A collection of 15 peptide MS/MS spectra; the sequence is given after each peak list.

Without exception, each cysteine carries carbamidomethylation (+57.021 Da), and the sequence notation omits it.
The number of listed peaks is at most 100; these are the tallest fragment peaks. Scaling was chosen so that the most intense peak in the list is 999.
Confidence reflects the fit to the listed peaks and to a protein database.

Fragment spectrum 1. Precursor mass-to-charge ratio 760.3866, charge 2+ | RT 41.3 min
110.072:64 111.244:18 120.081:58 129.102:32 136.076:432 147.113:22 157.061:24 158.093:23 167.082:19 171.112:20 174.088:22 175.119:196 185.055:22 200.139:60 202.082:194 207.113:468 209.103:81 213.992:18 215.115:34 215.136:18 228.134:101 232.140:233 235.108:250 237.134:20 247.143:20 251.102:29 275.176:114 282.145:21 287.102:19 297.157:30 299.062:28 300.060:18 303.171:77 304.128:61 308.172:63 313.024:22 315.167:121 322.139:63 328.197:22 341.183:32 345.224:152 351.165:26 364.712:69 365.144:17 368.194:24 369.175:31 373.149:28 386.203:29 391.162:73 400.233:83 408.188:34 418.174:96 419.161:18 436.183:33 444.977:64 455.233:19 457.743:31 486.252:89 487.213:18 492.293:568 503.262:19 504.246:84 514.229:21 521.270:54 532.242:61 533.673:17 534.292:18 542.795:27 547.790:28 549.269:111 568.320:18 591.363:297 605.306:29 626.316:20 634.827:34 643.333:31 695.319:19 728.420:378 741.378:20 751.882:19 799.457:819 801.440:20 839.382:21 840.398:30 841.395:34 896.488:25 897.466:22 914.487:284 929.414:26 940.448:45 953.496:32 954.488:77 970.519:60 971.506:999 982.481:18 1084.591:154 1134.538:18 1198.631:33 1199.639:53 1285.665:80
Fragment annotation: 175.119 y(1) | 232.140 y(2) | 345.224 y(3) | 492.293 y(4) | 591.363 y(5) | 728.420 y(6) | 799.457 y(7) | 400.233 y(7)++ | 914.487 y(8) | 457.743 y(8)++ | 971.506 y(9) | 486.252 y(9)++ | 1084.591 y(10) | 542.795 y(10)++ | 1198.631 y(11) | 1285.665 y(12) | 643.333 y(12)++ | 235.108 b(2) | 322.139 b(3) | 436.183 b(4) | 549.269 b(5) | 929.414 b(9) | 158.093 y(1)-NH3 | 215.115 y(2)-NH3 | 328.197 y(3)-NH3 | 897.466 y(8)-NH3 | 954.488 y(9)-NH3 | 634.827 y(12)-NH3++ | 304.128 b(3)-H2O | 418.174 b(4)-H2O | 419.161 b(4)-NH3 | 532.242 b(5)-NH3 | 207.113 a(2) | 408.188 a(4) | 521.270 a(5) | 171.112 internal LG | 174.088 internal SN-CO | 200.139 internal NL-CO | 202.082 internal SN | 209.103 internal AH | 228.134 internal NL | 237.134 internal HV | 247.143 internal VF | 251.102 internal YS | 297.157 internal SNL-H2O | 308.172 internal AHV | 315.167 internal SNL | 365.144 internal YSN | 110.072 immonium H | 120.081 immonium F | 136.076 immonium Y
Rank 1: AYSNLGN[Deamidated]AHVFLGR
Confidence in the match: 0.99

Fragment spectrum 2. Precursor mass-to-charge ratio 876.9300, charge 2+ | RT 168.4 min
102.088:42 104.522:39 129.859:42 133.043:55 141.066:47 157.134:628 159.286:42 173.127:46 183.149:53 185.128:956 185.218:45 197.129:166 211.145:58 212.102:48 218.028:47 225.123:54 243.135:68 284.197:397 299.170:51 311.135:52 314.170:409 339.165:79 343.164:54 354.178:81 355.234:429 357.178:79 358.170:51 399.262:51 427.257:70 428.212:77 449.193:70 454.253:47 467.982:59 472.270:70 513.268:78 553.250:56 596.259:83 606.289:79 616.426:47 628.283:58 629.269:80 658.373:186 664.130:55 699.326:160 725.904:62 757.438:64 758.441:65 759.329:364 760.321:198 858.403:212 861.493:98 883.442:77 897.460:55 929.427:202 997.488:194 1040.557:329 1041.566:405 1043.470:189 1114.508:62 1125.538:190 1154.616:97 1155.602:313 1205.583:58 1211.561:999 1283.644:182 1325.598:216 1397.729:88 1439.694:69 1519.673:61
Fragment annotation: 449.193 y(3) | 596.259 y(4) | 759.329 y(5) | 858.403 y(6) | 929.427 y(7) | 1043.470 y(8) | 1114.508 y(9) | 1211.561 y(10) | 606.289 y(10)++ | 1325.598 y(11) | 185.128 b(2) | 314.170 b(3) | 427.257 b(4) | 157.134 a(2) | 399.262 a(4) | 212.102 internal NP | 225.123 internal IE-H2O | 243.135 internal IE | 339.165 internal ELN-H2O | 354.178 internal PANA | 357.178 internal ELN | 133.043 immonium C(cam)
Rank 1: AIELNPANAVYFCNR via the M+1 peak
Confidence in the match: 0.90

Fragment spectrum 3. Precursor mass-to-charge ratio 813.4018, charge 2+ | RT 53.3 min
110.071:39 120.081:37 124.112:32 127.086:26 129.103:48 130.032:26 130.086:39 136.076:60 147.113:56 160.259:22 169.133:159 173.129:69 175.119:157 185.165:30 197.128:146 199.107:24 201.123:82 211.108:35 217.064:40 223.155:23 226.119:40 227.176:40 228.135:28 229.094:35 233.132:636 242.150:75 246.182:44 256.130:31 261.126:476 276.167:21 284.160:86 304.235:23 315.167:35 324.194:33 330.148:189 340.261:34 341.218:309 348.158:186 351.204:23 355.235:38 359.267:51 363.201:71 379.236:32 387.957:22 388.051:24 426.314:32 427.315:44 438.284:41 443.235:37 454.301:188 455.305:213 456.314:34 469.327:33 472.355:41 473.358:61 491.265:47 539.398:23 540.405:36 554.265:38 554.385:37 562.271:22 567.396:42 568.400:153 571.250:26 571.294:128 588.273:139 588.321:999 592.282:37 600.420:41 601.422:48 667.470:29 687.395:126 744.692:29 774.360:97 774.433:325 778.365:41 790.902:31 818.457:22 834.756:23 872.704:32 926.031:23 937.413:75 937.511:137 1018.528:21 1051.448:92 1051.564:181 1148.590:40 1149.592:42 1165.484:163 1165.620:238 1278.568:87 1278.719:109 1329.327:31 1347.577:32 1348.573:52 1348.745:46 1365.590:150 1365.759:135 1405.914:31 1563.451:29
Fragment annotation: 175.119 y(1) | 276.167 y(2) | 363.201 y(3) | 491.265 y(4) | 588.321 y(5) | 261.126 b(2) | 348.158 b(3) | 571.294 y(5)-NH3 | 197.128 b(2)-CH4SO | 284.160 b(3)-CH4SO | 330.148 b(3)-H2O | 443.235 b(4)-H2O | 233.132 a(2) | 315.167 internal SLN | 136.076 immonium Y
Rank 1: M[Oxidation]LSLNNYSVPQSTR
Confidence in the match: 0.99

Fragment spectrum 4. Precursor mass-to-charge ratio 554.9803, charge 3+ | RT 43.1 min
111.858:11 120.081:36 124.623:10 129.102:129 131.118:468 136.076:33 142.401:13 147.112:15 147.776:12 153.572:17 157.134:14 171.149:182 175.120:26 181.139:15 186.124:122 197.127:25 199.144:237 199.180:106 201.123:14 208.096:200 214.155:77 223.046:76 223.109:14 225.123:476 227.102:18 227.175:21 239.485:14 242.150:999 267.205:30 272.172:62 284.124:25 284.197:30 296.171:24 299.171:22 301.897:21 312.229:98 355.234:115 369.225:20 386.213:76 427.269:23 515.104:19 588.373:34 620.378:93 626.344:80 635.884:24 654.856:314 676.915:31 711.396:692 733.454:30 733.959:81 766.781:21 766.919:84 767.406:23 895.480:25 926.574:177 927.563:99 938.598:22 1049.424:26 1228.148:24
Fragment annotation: 175.120 y(1) | 272.172 y(2) | 386.213 y(3) | 626.344 y(10)++ | 654.856 y(11)++ | 711.396 y(12)++ | 242.150 b(2) | 355.234 b(3) | 895.480 y(7)-NH3 | 766.919 y(13)-NH3++ | 225.123 b(2)-NH3 | 214.155 a(2) | 199.180 internal IL-CO | 227.102 internal PE | 227.175 internal IL | 284.124 internal GPE | 299.171 internal QLG
Rank 1: LQLGPEILQRENPR
Confidence in the match: 0.90

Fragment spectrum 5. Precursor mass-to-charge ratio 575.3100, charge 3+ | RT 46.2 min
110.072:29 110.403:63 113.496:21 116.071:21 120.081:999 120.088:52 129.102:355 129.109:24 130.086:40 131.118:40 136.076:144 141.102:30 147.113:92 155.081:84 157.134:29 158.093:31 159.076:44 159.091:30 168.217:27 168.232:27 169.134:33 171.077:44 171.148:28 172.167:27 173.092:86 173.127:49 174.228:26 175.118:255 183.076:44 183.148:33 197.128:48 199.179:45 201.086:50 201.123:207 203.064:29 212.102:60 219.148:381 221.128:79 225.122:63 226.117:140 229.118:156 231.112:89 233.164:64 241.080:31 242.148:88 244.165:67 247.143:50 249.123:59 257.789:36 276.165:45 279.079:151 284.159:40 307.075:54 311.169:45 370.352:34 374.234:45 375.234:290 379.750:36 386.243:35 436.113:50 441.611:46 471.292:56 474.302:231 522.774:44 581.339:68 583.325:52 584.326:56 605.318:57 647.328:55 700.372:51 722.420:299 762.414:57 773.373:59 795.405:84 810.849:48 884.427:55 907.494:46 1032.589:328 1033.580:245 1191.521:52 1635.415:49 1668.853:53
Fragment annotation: 175.118 y(1) | 276.165 y(2) | 375.234 y(3) | 474.302 y(4) | 722.420 y(6) | 1032.589 y(9) | 201.086 b(2) | 158.093 y(1)-NH3 | 183.076 b(2)-H2O | 884.427 b(8)-H2O | 173.092 a(2) | 311.169 internal PNV | 120.081 immonium F
Rank 1: EAFTNKPNVFTVVTR via the M+1 peak
Confidence in the match: 0.85
Lower-ranked matches: other (confidence 0.15)

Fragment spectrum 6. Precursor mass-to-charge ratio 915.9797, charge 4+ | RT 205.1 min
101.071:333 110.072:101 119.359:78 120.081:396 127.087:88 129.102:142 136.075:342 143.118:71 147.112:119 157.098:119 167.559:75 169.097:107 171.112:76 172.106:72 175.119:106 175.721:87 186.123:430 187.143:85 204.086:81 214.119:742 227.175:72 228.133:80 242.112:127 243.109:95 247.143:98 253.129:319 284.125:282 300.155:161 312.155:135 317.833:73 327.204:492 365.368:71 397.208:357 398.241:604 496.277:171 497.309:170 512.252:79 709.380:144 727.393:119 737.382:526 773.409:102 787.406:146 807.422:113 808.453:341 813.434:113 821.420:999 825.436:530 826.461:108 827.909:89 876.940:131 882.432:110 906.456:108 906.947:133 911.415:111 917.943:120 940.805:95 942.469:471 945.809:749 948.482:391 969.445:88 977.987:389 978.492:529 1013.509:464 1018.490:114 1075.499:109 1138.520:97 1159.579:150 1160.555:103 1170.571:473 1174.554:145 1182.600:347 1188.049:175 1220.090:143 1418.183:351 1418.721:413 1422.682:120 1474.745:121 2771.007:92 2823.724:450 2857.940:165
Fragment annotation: 147.112 y(1) | 1182.600 y(10) | 737.382 y(13)++ | 821.420 y(15)++ | 942.469 y(17)++ | 977.987 y(18)++ | 1013.509 y(19)++ | 1170.571 y(22)++ | 1220.090 y(23)++ | 1418.183 y(27)++ | 945.809 y(27)+++ | 214.119 b(2) | 327.204 b(3) | 398.241 b(4) | 497.309 b(5) | 727.393 b(7) | 826.461 b(8) | 129.102 y(1)-H2O | 876.940 y(16)-NH3++ | 709.380 b(7)-H2O | 808.453 b(8)-H2O | 186.123 a(2) | 143.118 internal AV-CO | 157.098 internal VG | 169.097 internal PA | 171.112 internal AV | 228.133 internal IN | 243.109 internal NQ | 284.125 internal PGE | 300.155 internal AVE | 397.208 internal PGEL | 496.277 internal PGELV | 101.071 immonium Q | 110.072 immonium H | 120.081 immonium F | 136.075 immonium Y | 978.492 y(18)++ iso1
Rank 1: NVLAVETVPGELVGEQAANQPAPGHPNSINFYSLK
Confidence in the match: 0.90

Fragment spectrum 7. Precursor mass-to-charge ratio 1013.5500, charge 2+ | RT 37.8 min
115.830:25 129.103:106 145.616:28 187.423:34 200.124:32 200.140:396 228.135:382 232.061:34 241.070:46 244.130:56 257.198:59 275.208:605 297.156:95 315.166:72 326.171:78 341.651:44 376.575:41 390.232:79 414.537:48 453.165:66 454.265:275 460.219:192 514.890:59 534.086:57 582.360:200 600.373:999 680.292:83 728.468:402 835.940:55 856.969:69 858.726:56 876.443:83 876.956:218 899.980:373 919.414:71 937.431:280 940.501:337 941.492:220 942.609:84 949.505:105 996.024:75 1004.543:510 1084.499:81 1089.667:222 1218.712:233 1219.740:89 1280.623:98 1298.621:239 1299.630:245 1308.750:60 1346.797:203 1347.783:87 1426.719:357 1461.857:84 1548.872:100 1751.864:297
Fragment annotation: 275.208 y(2) | 390.232 y(3) | 600.373 y(5) | 728.468 y(6) | 942.609 y(8) | 1089.667 y(9) | 1218.712 y(10) | 1346.797 y(11) | 1461.857 y(12) | 1548.872 y(13) | 899.980 y(15)++ | 228.135 b(2) | 315.166 b(3) | 680.292 b(6) | 937.431 b(8) | 1084.499 b(9) | 1298.621 b(11) | 1426.719 b(12) | 1751.864 b(15) | 876.443 b(15)++ | 940.501 b(16)++ | 129.103 y(1)-H2O | 257.198 y(2)-H2O | 582.360 y(5)-H2O | 297.156 b(3)-H2O | 460.219 b(4)-H2O | 919.414 b(8)-H2O | 1280.623 b(11)-H2O | 200.140 a(2) | 1004.543 prec-H2O++ | 244.130 internal DK | 326.171 internal PLD | 453.165 internal SYSD | 454.265 internal KPLD | 1299.630 b(11) iso1
Rank 1: NISYSDKEFTIKPLDKK
Confidence in the match: 0.99

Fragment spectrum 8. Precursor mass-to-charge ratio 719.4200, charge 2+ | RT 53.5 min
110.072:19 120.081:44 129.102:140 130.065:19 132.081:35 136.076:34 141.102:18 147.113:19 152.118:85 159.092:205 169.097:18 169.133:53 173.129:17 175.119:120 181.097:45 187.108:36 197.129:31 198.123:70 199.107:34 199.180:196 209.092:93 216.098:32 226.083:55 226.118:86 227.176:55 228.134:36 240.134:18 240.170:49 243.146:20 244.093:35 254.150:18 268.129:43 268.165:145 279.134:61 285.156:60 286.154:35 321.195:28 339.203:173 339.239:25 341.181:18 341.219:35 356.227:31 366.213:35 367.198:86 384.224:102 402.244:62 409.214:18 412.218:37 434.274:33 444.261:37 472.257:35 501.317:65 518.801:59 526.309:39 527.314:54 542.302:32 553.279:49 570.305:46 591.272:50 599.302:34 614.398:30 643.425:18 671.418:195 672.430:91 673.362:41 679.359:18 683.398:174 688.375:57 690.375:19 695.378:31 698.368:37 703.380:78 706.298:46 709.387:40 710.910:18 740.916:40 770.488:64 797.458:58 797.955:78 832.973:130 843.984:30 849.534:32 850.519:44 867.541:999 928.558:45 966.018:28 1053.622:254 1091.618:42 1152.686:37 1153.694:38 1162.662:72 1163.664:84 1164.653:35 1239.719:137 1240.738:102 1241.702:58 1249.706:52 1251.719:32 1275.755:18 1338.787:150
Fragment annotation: 175.119 y(1) | 402.244 y(4) | 501.317 y(5) | 614.398 y(6) | 671.418 y(7) | 770.488 y(8) | 867.541 y(9) | 434.274 y(9)++ | 1053.622 y(10) | 527.314 y(10)++ | 1152.686 y(11) | 1239.719 y(12) | 1338.787 y(13) | 199.107 b(2) | 850.519 y(9)-NH3 | 518.801 y(10)-NH3++ | 181.097 b(2)-H2O | 268.129 b(3)-H2O | 367.198 b(4)-H2O | 553.279 b(5)-H2O | 169.097 internal VS-H2O | 169.133 internal PV-CO | 187.108 internal VS | 197.129 internal PV | 228.134 internal GGL | 254.150 internal PVG | 286.154 internal VW | 472.257 internal VSVW | 159.092 immonium W | 1153.694 y(11) iso1
Rank 1: [Acetyl]-GVSVWPVGLVGGLR
Confidence in the match: 0.90

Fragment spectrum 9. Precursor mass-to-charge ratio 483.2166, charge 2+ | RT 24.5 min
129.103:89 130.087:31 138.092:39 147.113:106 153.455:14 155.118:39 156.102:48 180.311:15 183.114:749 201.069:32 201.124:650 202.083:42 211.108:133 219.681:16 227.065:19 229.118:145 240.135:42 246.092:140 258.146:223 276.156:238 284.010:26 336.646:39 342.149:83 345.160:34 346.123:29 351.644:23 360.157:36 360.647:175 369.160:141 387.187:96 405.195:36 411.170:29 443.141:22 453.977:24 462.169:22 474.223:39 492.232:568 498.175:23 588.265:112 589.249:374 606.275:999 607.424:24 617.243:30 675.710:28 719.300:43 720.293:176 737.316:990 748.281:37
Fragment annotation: 147.113 y(1) | 276.156 y(2) | 405.195 y(3) | 492.232 y(4) | 606.275 y(5) | 737.316 y(6) | 369.160 y(6)++ | 229.118 b(2) | 360.157 b(3) | 129.103 y(1)-H2O | 130.087 y(1)-NH3 | 258.146 y(2)-H2O | 387.187 y(3)-H2O | 474.223 y(4)-H2O | 588.265 y(5)-H2O | 589.249 y(5)-NH3 | 719.300 y(6)-H2O | 720.293 y(6)-NH3 | 360.647 y(6)-NH3++ | 211.108 b(2)-H2O | 342.149 b(3)-H2O | 201.124 a(2) | 202.083 internal NS | 246.092 internal MN | 345.160 internal VMN | 346.123 internal SEE | 462.169 internal MNSE
Rank 1: EVMNSEEK
Confidence in the match: 0.99

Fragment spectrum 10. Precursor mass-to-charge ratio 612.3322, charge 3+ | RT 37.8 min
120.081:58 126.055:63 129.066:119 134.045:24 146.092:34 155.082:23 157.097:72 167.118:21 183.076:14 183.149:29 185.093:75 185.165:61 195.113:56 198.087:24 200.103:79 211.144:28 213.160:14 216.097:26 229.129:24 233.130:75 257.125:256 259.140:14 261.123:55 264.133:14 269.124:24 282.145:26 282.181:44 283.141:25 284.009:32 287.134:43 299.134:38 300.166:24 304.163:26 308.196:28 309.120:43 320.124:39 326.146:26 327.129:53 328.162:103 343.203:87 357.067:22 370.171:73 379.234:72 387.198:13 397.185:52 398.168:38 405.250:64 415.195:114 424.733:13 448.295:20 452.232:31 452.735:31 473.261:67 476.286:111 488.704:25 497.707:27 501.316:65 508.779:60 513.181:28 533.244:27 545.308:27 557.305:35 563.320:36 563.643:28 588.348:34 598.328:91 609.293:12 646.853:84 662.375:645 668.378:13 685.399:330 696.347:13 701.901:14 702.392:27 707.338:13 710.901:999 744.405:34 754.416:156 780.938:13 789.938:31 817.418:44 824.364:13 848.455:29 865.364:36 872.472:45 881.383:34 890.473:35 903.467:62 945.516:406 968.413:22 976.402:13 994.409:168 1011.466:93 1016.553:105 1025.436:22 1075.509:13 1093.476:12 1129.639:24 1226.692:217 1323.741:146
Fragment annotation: 501.316 y(4) | 588.348 y(5) | 685.399 y(6) | 343.203 y(6)++ | 848.455 y(7) | 424.733 y(7)++ | 945.516 y(8) | 473.261 y(8)++ | 1016.553 y(9) | 508.779 y(9)++ | 1129.639 y(10) | 1226.692 y(11) | 1323.741 y(12) | 662.375 y(12)++ | 710.901 y(13)++ | 754.416 y(14)++ | 789.938 y(15)++ | 129.066 b(2) | 257.125 b(3) | 328.162 b(4) | 415.195 b(5) | 609.293 b(7) | 890.473 b(10) | 668.378 y(6)-NH3 | 701.901 y(13)-H2O++ | 702.392 y(13)-NH3++ | 780.938 y(15)-H2O++ | 397.185 b(5)-H2O | 398.168 b(5)-NH3 | 872.472 b(10)-H2O | 229.129 a(3) | 300.166 a(4) | 387.198 a(5) | 157.097 internal SP-CO | 167.118 internal PP-CO | 183.149 internal PI-CO | 185.093 internal SP | 195.113 internal PP | 200.103 internal AQ | 211.144 internal PI | 233.130 internal PY-CO | 261.123 internal PY | 264.133 internal SPP-H2O | 269.124 internal QAS-H2O | 282.145 internal SPP | 282.181 internal PIA | 287.134 internal QAS | 308.196 internal PPI | 379.234 internal PPIA | 405.250 internal PPPI | 476.286 internal PPPIA
Rank 1: GAQASPPPIAPYPSPTRK
Confidence in the match: 0.99

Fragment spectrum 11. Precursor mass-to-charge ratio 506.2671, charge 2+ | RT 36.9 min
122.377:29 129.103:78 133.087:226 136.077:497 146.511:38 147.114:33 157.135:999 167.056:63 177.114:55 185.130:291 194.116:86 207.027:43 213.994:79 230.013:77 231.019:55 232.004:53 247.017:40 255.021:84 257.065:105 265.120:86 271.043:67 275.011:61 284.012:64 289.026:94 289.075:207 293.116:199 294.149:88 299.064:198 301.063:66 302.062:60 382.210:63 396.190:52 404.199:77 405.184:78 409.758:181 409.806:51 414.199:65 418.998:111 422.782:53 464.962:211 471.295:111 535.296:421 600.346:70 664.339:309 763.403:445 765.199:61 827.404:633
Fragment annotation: 147.114 y(1) | 294.149 y(2) | 535.296 y(4) | 664.339 y(5) | 827.404 y(6) | 185.130 b(2) | 129.103 y(1)-H2O | 404.199 y(3)-H2O | 405.184 y(3)-NH3 | 471.295 y(4)-CH4SO | 763.403 y(6)-CH4SO | 157.135 a(2) | 265.120 internal YE-CO | 293.116 internal YE | 136.077 immonium Y
Rank 1: AIYELQM[Oxidation]K
Confidence in the match: 0.99

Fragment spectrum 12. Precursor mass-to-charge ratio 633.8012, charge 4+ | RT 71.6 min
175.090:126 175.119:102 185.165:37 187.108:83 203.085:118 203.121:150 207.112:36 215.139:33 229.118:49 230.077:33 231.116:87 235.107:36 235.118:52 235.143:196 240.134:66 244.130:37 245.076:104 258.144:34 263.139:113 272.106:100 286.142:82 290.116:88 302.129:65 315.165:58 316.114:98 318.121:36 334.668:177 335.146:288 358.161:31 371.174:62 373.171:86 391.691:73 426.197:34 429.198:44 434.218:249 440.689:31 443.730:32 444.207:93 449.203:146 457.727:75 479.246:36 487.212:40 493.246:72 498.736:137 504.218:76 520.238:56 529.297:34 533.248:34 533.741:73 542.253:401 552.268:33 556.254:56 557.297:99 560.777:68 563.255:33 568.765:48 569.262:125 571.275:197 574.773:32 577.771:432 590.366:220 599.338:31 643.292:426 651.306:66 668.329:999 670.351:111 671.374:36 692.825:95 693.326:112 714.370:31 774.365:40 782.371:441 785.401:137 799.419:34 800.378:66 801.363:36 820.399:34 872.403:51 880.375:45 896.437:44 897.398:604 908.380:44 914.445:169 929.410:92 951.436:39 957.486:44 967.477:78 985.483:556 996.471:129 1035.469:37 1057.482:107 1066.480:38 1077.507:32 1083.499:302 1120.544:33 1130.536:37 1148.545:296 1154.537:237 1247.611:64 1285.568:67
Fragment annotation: 175.119 y(1) | 335.146 y(2) | 434.218 y(3) | 571.275 y(4) | 286.142 y(4)++ | 668.329 y(5) | 334.668 y(5)++ | 782.371 y(6) | 391.691 y(6)++ | 897.398 y(7) | 449.203 y(7)++ | 996.471 y(8) | 498.736 y(8)++ | 1083.499 y(9) | 542.253 y(9)++ | 1154.537 y(10) | 577.771 y(10)++ | 1285.568 y(11) | 643.292 y(11)++ | 429.198 y(11)+++ | 692.825 y(12)++ | 774.365 y(13)++ | 315.165 b(3) | 444.207 b(4) | 557.297 b(5) | 785.401 b(7) | 914.445 b(8) | 457.727 b(8)++ | 985.483 b(9) | 493.246 b(9)++ | 1148.545 b(10) | 574.773 b(10)++ | 1247.611 b(11) | 318.121 y(2)-NH3 | 651.306 y(5)-NH3 | 880.375 y(7)-NH3 | 440.689 y(7)-NH3++ | 1066.480 y(9)-NH3 | 533.248 y(9)-H2O++ | 533.741 y(9)-NH3++ | 568.765 y(10)-H2O++ | 569.262 y(10)-NH3++ | 801.363 y(14)-NH3++ | 426.197 b(4)-H2O | 896.437 b(8)-H2O | 967.477 b(9)-H2O | 1130.536 b(10)-H2O | 529.297 a(5) | 957.486 a(9) | 1120.544 a(10) | 175.090 internal MA-CO | 187.108 internal SV | 203.085 internal MA | 203.121 internal VM-CO | 207.112 internal AY-CO | 229.118 internal LD | 230.077 internal DN | 231.116 internal VM | 235.107 internal AY | 235.118 internal PH | 235.143 internal YV-CO | 240.134 internal KE-H2O | 244.130 internal N[Deamidated]K | 245.076 internal DE | 258.144 internal KE | 263.139 internal YV | 272.106 internal MAS-H2O | 290.116 internal MAS | 316.114 internal DEA | 358.161 internal LDE | 373.171 internal N[Deamidated]KE | 693.326 y(12)++ iso1
Rank 1: AN[Deamidated]KEILDEAYVMASVDNPHVCR
Confidence in the match: 0.99

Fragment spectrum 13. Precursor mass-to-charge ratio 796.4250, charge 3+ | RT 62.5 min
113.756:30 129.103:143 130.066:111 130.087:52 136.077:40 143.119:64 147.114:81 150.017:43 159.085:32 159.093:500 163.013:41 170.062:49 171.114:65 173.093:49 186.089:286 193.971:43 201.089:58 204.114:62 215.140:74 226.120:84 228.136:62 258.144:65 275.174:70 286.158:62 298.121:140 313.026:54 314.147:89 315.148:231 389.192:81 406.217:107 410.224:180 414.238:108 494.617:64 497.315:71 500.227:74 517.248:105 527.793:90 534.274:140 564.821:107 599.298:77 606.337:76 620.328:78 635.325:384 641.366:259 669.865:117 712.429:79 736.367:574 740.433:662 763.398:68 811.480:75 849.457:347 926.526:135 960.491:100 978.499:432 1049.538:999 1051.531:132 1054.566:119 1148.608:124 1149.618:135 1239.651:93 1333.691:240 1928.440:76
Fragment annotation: 147.114 y(1) | 1333.691 y(12) | 414.238 b(4) | 641.366 b(7) | 740.433 b(8) | 926.526 b(9) | 1054.566 b(10) | 527.793 b(10)++ | 1239.651 b(12) | 620.328 b(12)++ | 669.865 b(13)++ | 129.103 y(1)-H2O | 130.087 y(1)-NH3 | 226.120 b(2)-H2O | 228.136 internal GLG | 314.147 internal QGQ | 500.227 internal WQGQ | 159.093 immonium W
Rank 1: DKGLGGLVWQGQVAELTTQMKK
Confidence in the match: 0.90

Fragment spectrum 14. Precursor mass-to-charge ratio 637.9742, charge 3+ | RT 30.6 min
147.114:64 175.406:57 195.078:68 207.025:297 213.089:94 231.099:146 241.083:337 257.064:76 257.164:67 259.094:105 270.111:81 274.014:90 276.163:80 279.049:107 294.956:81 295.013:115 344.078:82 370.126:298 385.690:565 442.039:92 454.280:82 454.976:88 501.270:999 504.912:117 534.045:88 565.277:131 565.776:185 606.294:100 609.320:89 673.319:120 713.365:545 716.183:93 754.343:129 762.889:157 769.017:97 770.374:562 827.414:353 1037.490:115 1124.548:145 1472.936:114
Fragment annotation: 147.114 y(1) | 501.270 y(4) | 673.319 y(6) | 770.374 y(7) | 385.690 y(7)++ | 762.889 y(14)++ | 827.414 y(15)++ | 259.094 b(2) | 257.164 y(2)-H2O | 241.083 b(2)-H2O | 370.126 b(3)-H2O | 754.343 b(6)-H2O | 1037.490 b(9)-H2O | 231.099 a(2) | 213.089 internal DP | 270.111 internal PGD
Rank 1: EEEVERPVSSPGDPEQK
Confidence in the match: 0.90

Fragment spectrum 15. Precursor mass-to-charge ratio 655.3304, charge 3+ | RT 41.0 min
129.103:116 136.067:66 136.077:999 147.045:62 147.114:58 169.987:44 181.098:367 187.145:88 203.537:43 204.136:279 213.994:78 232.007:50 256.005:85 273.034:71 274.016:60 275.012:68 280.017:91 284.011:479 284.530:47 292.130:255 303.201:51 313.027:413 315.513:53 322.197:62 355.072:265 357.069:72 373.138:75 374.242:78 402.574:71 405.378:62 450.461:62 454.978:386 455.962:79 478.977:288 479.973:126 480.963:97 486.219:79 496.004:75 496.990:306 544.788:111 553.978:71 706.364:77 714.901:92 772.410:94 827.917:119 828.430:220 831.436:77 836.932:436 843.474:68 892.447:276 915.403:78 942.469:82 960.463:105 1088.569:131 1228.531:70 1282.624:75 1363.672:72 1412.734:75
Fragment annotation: 147.114 y(1) | 204.136 y(2) | 303.201 y(3) | 374.242 y(4) | 831.436 y(8) | 960.463 y(9) | 1088.569 y(10) | 544.788 y(10)++ | 714.901 y(13)++ | 772.410 y(14)++ | 836.932 y(15)++ | 292.130 b(2) | 129.103 y(1)-H2O | 942.469 y(9)-H2O | 827.917 y(15)-H2O++ | 892.447 y(16)-NH3++ | 373.138 internal QQ[Deamidated]D | 136.077 immonium Y
Rank 1: YQQ[Deamidated]DQLVKEDNIDAVGK
Confidence in the match: 0.95

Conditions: The sample was taken from Homo sapiens. Protease used: trypsin. MS2 fragmentation method: HCD.